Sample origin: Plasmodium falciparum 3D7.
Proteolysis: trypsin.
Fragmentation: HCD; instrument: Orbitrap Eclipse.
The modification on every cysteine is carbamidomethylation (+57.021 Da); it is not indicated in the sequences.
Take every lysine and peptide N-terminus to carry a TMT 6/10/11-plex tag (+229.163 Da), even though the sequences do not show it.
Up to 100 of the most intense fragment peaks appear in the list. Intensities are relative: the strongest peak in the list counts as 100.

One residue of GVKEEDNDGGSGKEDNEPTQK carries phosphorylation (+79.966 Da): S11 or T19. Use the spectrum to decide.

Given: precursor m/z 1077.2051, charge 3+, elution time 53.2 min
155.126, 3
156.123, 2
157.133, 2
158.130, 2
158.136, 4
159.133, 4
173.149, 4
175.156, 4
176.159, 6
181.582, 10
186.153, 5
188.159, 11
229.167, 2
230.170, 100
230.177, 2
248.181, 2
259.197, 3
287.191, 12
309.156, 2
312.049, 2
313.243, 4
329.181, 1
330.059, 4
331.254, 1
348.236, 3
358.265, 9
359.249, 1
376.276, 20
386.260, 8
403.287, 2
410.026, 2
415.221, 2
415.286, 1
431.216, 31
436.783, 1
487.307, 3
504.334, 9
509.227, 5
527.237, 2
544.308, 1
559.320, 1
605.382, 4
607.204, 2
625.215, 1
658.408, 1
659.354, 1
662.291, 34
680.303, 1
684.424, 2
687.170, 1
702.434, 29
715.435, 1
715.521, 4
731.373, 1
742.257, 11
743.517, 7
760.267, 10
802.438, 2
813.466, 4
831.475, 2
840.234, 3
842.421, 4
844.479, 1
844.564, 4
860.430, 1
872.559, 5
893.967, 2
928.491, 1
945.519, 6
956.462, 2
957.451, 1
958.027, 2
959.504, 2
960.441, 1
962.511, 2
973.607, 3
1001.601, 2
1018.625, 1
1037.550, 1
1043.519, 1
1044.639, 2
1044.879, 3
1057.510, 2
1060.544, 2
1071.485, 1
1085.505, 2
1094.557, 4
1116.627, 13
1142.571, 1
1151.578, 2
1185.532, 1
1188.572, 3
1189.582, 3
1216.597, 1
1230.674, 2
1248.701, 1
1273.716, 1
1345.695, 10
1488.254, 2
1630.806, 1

The modification is on S11: GVKEEDNDGGS[Phospho]GKEDNEPTQK. It is S11, and not T19, that fits y3 at 605.382, y4 at 702.434 and y6 at 945.519.

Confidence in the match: high, 99%
Peak identities: 376.276 = y1 +K; 504.334 = y2 +Q; 605.382 = y3 +T; 702.434 = y4 +P; 831.475 = y5 +E; 945.519 = y6 +N; 1060.544 = y7 +D; 1189.582 = y8 +E; 802.438 = y10^2+ +GK; 287.191 = b1 +G; 386.260 = b2 +V; 743.517 = b3 +K; 872.559 = b4 +E; 436.783 = b4^2+; 1001.601 = b5 +E; 1116.627 = b6 +D; 1230.674 = b7 +N; 1345.695 = b8 +D; 359.249 = y1-17; 487.307 = y2-17; 684.424 = y4-18; 813.466 = y5-18; 928.491 = y6-17; 1043.519 = y7-17; 893.967 = y13-98^2+; 259.197 = a1; 358.265 = a2; 715.521 = a3; 844.564 = a4; 973.607 = a5; 659.354 = internal GKED; 731.373 = internal KEED; 230.170 = whole tag